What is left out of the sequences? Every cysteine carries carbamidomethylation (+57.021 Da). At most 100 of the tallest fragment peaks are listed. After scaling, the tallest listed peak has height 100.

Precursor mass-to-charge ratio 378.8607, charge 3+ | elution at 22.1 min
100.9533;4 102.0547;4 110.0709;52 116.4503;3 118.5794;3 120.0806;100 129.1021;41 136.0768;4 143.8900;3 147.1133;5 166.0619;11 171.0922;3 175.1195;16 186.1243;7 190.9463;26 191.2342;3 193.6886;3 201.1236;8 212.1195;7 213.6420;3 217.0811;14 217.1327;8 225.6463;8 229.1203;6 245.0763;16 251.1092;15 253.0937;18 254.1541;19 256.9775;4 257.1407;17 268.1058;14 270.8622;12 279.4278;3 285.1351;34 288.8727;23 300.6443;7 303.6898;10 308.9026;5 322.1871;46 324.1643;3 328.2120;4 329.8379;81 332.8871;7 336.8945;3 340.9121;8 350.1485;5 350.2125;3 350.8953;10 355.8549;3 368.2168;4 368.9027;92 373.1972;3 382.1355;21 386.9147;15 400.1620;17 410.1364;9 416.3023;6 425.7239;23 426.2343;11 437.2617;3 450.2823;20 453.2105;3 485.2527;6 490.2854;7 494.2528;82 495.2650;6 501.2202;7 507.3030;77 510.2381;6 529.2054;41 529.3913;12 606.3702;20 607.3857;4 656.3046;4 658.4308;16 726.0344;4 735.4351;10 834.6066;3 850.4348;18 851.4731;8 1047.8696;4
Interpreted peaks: y1 +R at 175.1195, y2 +F at 322.1871, y3 +K at 450.2823, y3++ at 225.6463, y4 +G at 507.3030, y4++ at 254.1541, y5 +V at 606.3702, y5++ at 303.6898, y6++ +E at 368.2168, y7 +D at 850.4348, y7++ at 425.7239, y8++ +H at 494.2528, y8+++ at 329.8379, b2 +FH at 285.1351, b3 +D at 400.1620, b4 +E at 529.2054, y3-NH3++ at 217.1327, y8-H2O++ at 485.2527, a2 at 257.1407, internal-GK at 186.1243, internal-EV-CO at 201.1236, internal-DE-CO at 217.0811, internal-EV at 229.1203, internal-DE at 245.0763, internal-HD at 253.0937, internal-HDE at 382.1355, imm E at 102.0547, imm H at 110.0709, imm F at 120.0806
ID: FHDEVGKFR [0.70]; else FHN[+0.9840]EVGKFR [0.20]
More than one peptide fits the precursor and some of the fragments.
Precursor neutral mass: 1133.560 Da

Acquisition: The specimen is from Homo sapiens. Proteins were proteolysed with trypsin. Fragmented by HCD.